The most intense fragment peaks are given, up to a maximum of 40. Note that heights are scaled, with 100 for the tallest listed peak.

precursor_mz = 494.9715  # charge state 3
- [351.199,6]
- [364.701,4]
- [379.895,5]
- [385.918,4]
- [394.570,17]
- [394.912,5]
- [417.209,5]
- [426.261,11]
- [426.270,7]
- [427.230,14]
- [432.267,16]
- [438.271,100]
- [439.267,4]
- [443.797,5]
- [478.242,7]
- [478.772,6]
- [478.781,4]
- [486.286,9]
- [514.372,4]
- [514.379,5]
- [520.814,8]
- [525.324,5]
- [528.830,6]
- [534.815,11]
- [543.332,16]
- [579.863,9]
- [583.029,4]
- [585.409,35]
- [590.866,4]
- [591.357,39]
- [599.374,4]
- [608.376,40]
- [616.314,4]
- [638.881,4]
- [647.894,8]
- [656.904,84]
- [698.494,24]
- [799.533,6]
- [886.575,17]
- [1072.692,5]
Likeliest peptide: GLPGSGKSTLARLIL (confidence 0.99)
Chemical formula: C66H119N19O19
Monoisotopic mass: 1481.8930 Da
Precursor error: -0.2 ppm
Explained intensity: 59%
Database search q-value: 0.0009
Source protein: 2',3'-cyclic-nucleotide 3'-phosphodiesterase (Cnp, P16330)
Protein's organism: Mus musculus
Measured neutral mass: 1481.893 Da
Matched peaks:
ion	m/z
int. PGSGK	427.230
y13(3+)	438.271
y4	514.372
y11(2+)	579.863
y5	585.409
y12-H2O(2+)	599.374
y12(2+)	608.376
y13-H2O(2+)	647.894
y13(2+)	656.904
y6	698.494
y8	886.575

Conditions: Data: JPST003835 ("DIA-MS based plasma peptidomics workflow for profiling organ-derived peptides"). The sample derives from Mus musculus. The sample: material: cerebellum; extract: endogenous peptide extract. Peptides analyzed as is, no protease digest. Instrument for these spectra: timsTOF HT.